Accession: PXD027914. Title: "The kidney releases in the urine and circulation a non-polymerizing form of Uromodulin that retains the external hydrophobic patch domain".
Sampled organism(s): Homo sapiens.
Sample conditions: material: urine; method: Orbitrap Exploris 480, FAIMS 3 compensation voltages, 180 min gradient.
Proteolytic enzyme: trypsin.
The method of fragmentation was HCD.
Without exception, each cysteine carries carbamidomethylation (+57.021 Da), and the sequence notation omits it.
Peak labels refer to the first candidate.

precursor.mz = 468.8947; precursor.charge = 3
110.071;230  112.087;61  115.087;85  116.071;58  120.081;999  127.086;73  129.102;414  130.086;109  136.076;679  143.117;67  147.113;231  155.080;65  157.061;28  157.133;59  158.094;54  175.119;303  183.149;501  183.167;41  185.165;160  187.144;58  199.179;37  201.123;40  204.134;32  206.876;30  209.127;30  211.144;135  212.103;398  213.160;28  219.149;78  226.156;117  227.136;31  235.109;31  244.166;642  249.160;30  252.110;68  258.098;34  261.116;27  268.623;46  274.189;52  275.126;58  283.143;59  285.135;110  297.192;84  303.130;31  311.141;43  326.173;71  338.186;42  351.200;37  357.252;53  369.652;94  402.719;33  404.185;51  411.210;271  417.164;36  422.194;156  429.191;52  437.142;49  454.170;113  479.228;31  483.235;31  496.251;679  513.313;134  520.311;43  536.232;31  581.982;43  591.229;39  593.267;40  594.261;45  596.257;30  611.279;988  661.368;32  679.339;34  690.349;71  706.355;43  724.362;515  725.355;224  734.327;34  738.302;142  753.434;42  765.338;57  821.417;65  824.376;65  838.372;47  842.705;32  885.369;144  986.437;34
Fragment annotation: 120.081 is imm F, 136.076 is imm Y, 244.166 is y2, 129.102 is y1-18, 147.113 is y1, 110.071 is imm H, 422.194 is b3, 885.369 is b7, 738.302 is b6, 226.156 is y2-18, 454.170 is int HNSD, 285.135 is b2, 130.086 is y1-17, 369.652 is b6^2, 357.252 is y3, 404.185 is b3-18, 268.623 is b4^2, 520.311 is y4, 483.235 is y8-18^2, 303.130 is b5-18^2, 536.232 is b4, 227.136 is y2-17
Proposed sequence: FHHNSDFYIPK
Confidence in the match: 99%
Elemental formula: C67H89N17O17
Theoretical neutral mass: 1403.6622 Da
Mass error: +0.0 ppm
Explained intensity: 40%
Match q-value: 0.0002
Neutral mass: 1403.662 Da
Stretches of unproven order: F1-H2, S5-D6